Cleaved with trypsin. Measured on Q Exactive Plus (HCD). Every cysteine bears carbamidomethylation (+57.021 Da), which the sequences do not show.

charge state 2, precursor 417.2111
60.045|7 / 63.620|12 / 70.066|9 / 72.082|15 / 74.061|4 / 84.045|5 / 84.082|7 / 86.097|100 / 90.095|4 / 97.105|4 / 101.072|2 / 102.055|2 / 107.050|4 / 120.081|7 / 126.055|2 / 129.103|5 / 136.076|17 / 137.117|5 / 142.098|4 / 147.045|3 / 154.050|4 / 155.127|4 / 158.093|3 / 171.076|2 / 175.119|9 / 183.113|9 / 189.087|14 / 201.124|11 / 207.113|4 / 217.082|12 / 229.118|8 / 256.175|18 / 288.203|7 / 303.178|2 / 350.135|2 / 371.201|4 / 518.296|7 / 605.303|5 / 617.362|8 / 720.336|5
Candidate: LDSFDTK[Label:13C(6)15N(2)]
Probability: 99%
Elemental formula: C30[13C]6H56N6[15N]2O14
Fragment annotation:
| m/z | ion |
|---|---|
| 155.127 | y1+ |
| 256.175 | y2+ |
| 371.201 | y3+ |
| 605.303 | y5+ |
| 720.336 | y6+ |
| 229.118 | b2+ |
| 137.117 | y1-H2O+ |
| 201.124 | a2+ |
| 189.087 | int(DT-CO) |
| 217.082 | int(DT) |
| 350.135 | int(DSF) |
| 60.045 | Imm-S |
| 74.061 | Imm-T |
| 86.097 | Imm-L/I |
| 120.081 | Imm-F |